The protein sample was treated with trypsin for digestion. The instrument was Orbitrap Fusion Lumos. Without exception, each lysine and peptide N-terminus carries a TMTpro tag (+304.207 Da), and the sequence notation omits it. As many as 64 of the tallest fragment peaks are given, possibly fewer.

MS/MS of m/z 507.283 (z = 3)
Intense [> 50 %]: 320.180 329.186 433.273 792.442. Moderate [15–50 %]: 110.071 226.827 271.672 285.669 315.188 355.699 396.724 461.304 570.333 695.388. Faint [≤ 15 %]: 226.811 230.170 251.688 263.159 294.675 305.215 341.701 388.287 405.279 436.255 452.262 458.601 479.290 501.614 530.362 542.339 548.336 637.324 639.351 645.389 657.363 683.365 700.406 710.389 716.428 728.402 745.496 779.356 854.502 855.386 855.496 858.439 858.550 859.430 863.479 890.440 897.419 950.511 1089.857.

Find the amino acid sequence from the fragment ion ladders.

Precursor m/z 507.283, charge 3+, neutral mass 1518.827 Da.

The y series goes from the C-terminus, and its starting value is water plus a proton (19.018):
y(n) 695.388: +676.370 = unidentified residues
y(n) 792.442: +97.054 = P
y(n) 863.479: +71.037 = A
y(n) 950.511: +87.032 = S
Subtract the last y ion from the whole peptide (MH+): 569.32 = possibly H + Q, after taking off the terminal +304.21

The b ladder begins at 1.007 (a proton) and is read from the N-terminus:
b1 433.273: +432.266 = Q with the terminal +304.21
b2 570.333: +137.060 = H
b3 657.363: +87.030 = S
b4 728.402: +71.039 = A

Sequence with mass gaps: QHSAP{676.370}.

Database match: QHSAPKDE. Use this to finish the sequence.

K[+304.2071]DE accounts for the 676.370 gap (calc. 676.372).
The whole peptide comes to 1518.829 Da, against 1518.827 measured.

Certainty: 0.99
Annotation: 110.071 [H immonium], 285.669 [b2++], 305.215 [tag ion], 320.180 [b3-H2O++], 329.186 [b3++], 355.699 [b4-H2O++], 396.724 [y4++], 405.279 [a1], 433.273 [b1], 530.362 [PK internal], 542.339 [a2], 548.336 [KD internal], 570.333 [b2], 639.351 [b3-H2O], 645.389 [PKD internal], 657.363 [b3], 695.388 [y3], 700.406 [a4], 710.389 [b4-H2O], 716.428 [APKD internal], 728.402 [b4], 792.442 [y4], 863.479 [y5], 950.511 [y6]